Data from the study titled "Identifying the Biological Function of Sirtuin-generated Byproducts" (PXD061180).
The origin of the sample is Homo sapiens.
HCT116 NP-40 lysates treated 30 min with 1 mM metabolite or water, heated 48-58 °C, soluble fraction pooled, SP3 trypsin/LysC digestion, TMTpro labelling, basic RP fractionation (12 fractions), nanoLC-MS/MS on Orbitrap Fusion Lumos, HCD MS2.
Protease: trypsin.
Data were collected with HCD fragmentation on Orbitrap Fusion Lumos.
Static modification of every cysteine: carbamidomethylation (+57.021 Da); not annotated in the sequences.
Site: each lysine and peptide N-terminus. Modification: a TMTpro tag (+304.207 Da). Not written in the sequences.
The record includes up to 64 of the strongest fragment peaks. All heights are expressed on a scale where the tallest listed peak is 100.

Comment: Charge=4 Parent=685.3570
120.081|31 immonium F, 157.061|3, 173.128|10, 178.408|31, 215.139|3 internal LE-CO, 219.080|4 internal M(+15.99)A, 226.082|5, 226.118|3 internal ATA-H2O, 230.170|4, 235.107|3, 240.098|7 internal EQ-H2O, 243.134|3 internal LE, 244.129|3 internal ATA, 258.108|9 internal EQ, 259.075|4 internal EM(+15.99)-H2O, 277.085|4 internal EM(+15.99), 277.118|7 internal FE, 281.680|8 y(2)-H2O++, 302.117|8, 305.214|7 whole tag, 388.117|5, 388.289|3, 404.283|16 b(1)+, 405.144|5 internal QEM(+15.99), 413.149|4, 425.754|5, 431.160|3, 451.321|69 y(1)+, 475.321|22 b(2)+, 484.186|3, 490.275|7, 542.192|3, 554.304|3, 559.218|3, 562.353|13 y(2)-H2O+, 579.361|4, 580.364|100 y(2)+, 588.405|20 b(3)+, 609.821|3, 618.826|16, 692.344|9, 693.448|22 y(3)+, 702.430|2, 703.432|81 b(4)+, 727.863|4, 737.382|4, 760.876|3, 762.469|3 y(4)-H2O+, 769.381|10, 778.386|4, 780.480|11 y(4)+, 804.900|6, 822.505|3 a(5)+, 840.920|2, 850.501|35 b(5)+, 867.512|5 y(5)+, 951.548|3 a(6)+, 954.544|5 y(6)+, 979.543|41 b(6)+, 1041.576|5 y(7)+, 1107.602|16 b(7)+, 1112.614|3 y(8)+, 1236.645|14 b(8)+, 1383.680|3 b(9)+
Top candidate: VALDFEQEM(+15.99)ATAASSSSLEK
Confidence in the match: firm, 99%
Modified residues: oxidation on M9 | Calculated mass: 2737.3977 Da | Error: +0.4 ppm | Share of listed intensity explained: 78% | Bond coverage: 17 of 19 | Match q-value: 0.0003 | Measured neutral mass: 2737.399 Da | Peptide ends: one end was not made by the enzyme | Residues the ladder does not order: A10-A12